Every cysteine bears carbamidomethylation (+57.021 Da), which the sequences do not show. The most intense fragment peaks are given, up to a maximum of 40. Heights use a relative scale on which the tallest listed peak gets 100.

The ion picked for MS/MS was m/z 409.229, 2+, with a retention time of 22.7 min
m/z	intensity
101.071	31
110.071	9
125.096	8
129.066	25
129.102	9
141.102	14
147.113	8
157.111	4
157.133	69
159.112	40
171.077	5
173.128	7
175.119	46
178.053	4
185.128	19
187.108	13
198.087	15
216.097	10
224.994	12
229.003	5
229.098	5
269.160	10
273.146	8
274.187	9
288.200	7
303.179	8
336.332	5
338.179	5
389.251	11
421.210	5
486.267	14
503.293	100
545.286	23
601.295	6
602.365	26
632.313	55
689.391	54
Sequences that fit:
1. GASVNTLR, secure, 99%
Modified residues: none
Calculated mass: 816.4454 Da
Bond coverage: 6 of 7
Assignments:
175.119 → y1
288.200 → y2
389.251 → y3
503.293 → y4
602.365 → y5
689.391 → y6
129.066 → b2
216.097 → b3
486.267 → y4-NH3
198.087 → b3-H2O
101.071 → a2
159.112 → int. SV-CO
187.108 → int. SV

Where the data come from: The digest was prepared with trypsin.